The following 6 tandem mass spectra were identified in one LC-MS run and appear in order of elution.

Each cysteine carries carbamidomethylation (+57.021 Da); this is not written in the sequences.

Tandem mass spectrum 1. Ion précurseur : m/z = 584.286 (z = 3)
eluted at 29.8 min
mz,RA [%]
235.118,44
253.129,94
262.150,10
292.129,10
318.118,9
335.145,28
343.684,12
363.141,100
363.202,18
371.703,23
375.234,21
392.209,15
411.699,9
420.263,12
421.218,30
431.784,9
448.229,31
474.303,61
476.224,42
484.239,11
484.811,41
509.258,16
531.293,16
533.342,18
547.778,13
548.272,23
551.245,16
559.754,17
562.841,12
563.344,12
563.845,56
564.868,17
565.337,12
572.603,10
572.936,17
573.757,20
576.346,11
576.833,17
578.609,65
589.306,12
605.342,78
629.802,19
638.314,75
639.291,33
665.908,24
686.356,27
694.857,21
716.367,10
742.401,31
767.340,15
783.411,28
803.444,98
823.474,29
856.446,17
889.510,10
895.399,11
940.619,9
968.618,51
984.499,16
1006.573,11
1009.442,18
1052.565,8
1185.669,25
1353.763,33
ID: [Gln->pyro-Glu]-QNHIYQQNHMVLSR (99%)
Molecular formula: C75H115N25O22S
Intensity explained: 47%
Source protein: Zinc finger protein Aiolos (IKZF3, Q9UKT9)
Residues the ladder does not order: Q1-N2, S13-R14
Annotation: 363.141 (b3), 605.342 (y5), 638.314 (y10^2), 578.609 (precursor-NH3^3), 474.303 (y4), 476.224 (b4), 639.291 (b5), 448.229 (a4), 742.401 (y6), 335.145 (a3), 371.703 (y6^2), 548.272 (y9-NH3^2), 375.234 (y3), 694.857 (y11^2), 573.757 (b9^2), 629.802 (y10-NH3^2), 1009.442 (b8), 856.446 (y7), 509.258 (y12^3), 984.499 (y8), 767.340 (b6), 547.778 (y9-H2O^2), 484.239 (y8-NH3^2), 895.399 (b7), 292.129 (YQ internal), 262.150 (y2)

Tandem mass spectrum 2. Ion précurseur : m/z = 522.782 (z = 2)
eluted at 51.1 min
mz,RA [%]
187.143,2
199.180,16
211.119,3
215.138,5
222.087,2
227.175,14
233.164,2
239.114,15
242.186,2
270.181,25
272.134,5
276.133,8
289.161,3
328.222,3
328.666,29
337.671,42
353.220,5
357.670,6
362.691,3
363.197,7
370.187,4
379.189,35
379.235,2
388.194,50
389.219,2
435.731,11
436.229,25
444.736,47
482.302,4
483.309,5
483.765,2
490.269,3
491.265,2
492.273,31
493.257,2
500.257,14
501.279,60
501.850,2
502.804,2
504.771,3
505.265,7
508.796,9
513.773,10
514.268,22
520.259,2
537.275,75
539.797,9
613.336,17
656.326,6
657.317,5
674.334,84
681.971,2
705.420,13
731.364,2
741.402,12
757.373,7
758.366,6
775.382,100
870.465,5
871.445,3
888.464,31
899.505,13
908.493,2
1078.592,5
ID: [Carbamyl]-LLTHTFNR (99%)
Molecular formula: C46H73N15O13
Intensity explained: 66%
Residues the ladder does not order: N7-R8
Annotation: 775.382 (y6), 674.334 (y5), 537.275 (y4), 388.194 (y6^2), 444.736 (y7^2), 337.671 (y5^2), 379.189 (y6-H2O^2), 888.464 (y7), 328.666 (y5-H2O^2), 436.229 (y3), 270.181 (b2), 514.268 (precursor-NH3^2), 239.114 (TH internal), 513.773 (precursor-H2O^2), 757.373 (y6-H2O), 656.326 (y5-H2O), 215.138 (LT internal), 272.134 (y2-NH3), 353.220 (b3-H2O), 871.445 (y7-NH3), 289.161 (y2), 211.119 (TH-CO internal), 187.143 (LT-CO internal), 242.186 (a2)

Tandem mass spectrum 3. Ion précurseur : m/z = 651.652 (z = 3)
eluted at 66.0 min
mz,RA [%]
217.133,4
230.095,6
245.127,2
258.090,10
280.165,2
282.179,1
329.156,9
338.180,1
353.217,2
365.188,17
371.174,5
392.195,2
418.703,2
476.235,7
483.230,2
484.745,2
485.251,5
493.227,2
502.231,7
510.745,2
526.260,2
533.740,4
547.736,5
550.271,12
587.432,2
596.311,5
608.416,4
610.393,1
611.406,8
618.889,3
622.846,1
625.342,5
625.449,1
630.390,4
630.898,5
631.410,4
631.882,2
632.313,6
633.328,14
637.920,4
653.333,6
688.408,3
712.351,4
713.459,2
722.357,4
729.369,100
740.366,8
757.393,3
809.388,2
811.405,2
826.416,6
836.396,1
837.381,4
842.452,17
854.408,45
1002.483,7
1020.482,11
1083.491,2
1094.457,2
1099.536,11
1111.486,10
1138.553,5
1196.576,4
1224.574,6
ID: [Carbamyl]-ERPGLGSNPCIPFFYR (99%)
Molecular formula: C88H129N25O24S
Intensity explained: 77%
Source protein: Golgin subfamily A member 2 (GOLGA2, Q08379)
Residues the ladder does not order: E1-R2, P3-G4, Y15-R16
Annotation: 729.369 (y5), 854.408 (b8), 365.188 (y5^2), 842.452 (y6), 550.271 (y8^2), 1099.536 (y8), 1111.486 (b10), 258.090 (PC internal), 329.156 (b2), 740.366 (b7), 1002.483 (y7), 476.235 (b9^2), 632.313 (y4), 653.333 (b6), 1224.574 (b11), 230.095 (PC-CO internal), 826.416 (a8), 625.342 (a6), 596.311 (b5), 485.251 (y3), 547.736 (b10-NH3^2), 371.174 (PCI internal), 1196.576 (a11), 837.381 (b8-NH3), 217.133 (PF-CO internal), 722.357 (b7-H2O), 1094.457 (b10-NH3), 245.127 (PF internal), 392.195 (PFF internal), 418.703 (b8-H2O^2), 483.230 (b4), 1083.491 (a10), 493.227 (y7-NH3^2), 526.260 (PGLGSN internal), 836.396 (b8-H2O), 338.180 (y2)

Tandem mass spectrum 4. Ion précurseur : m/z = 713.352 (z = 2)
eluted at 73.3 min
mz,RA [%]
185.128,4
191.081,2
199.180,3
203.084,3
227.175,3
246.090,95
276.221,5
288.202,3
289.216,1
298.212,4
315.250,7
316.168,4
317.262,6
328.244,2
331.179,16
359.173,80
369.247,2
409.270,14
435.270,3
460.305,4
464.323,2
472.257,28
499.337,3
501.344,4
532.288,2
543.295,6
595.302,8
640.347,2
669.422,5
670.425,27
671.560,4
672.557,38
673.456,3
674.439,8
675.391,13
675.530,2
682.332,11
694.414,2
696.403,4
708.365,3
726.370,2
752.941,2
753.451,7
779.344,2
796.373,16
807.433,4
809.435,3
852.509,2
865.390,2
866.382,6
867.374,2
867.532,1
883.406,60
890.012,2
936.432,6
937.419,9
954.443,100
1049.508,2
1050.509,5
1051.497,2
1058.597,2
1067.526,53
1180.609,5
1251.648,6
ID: [Carbamyl]-MALLASNSCFIR (99%)
Molecular formula: C60H100N18O18S2
Intensity explained: 73%
Source protein: Protein FRG1 (FRG1, Q14331)
Residues the ladder does not order: I11-R12
Annotation: 954.443 (y8), 246.090 (b2), 359.173 (b3), 883.406 (y7), 1067.526 (y9), 472.257 (b4), 796.373 (y6), 331.179 (a3), 682.332 (y5), 937.419 (y8-NH3), 595.302 (y4), 1251.648 (y11), 543.295 (b5), 866.382 (y7-NH3), 936.432 (y8-H2O), 1050.509 (y9-NH3), 1180.609 (y10), 185.128 (AL internal), 298.212 (ALL internal), 435.270 (y3), 288.202 (y2), 199.180 (LL-CO internal), 227.175 (LL internal), 865.390 (y7-H2O), 1049.508 (y9-H2O), 369.247 (ALLA internal), 779.344 (y6-NH3)

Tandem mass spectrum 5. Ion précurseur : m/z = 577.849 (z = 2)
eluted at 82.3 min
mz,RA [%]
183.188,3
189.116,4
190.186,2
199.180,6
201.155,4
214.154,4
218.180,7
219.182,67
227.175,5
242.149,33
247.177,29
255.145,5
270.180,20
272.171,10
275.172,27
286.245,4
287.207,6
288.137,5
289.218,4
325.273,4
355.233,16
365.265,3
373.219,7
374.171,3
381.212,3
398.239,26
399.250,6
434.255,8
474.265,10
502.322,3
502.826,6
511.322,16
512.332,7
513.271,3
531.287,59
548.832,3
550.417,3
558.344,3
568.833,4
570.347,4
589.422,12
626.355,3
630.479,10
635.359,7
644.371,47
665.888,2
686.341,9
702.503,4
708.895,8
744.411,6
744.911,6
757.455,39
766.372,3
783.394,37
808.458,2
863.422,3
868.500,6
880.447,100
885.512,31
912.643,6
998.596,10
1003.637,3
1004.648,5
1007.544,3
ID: [Carbamyl]-IIQLLGTTPR (99%)
Molecular formula: C51H91N15O15
Intensity explained: 39%
Source protein: Focadhesin (FOCAD, Q5VW36)
Residues the ladder does not order: P9-R10
Annotation: 531.287 (y5), 644.371 (y6), 757.455 (y7), 885.512 (y8), 398.239 (b3), 270.180 (b2), 355.233 (IQL internal), 511.322 (b4), 998.596 (y9), 272.171 (y2), 474.265 (y4), 434.255 (y8-H2O^2), 373.219 (y3), 255.145 (y2-NH3), 513.271 (y5-H2O), 626.355 (y6-H2O), 381.212 (b3-NH3)

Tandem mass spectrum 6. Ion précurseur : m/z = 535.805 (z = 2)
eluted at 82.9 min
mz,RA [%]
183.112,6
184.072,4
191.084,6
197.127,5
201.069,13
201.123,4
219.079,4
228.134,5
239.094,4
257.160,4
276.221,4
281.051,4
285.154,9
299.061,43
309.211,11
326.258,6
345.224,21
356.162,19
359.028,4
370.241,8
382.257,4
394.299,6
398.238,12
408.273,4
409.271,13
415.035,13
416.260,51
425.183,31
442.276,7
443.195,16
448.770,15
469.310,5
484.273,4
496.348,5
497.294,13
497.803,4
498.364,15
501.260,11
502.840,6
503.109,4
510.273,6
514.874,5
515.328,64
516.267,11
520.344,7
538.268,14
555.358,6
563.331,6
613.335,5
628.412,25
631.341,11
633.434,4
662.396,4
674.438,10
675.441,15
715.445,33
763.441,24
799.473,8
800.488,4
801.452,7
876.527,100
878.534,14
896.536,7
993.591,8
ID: [Gln->pyro-Glu]-QLMSLVAGLR (99%)
Molecular formula: C47H83N13O13S
Intensity explained: 35%
Source protein: Peroxisomal ATPase PEX1 (PEX1, O43933)
Residues the ladder does not order: Q1-M3, G8-R10
Annotation: 515.328 (y5), 416.260 (y4), 715.445 (y7), 425.183 (b4-H2O), 628.412 (y6), 345.224 (y3), 356.162 (b3), 443.195 (b4), 538.268 (b5-H2O), 228.134 (VAG internal), 197.127 (a2)

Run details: Taxonomy: Homo sapiens. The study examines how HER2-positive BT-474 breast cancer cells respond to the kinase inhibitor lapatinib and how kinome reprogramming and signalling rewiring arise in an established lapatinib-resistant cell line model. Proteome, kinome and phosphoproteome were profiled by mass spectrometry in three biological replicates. Sample details: strain: BT-474; material: cultured breast cancer cells; extract: full proteome, hydrophilic strong anion exchange fractionation; fraction: 2. Protease for the digest: trypsin. Which fragmentation method? HCD.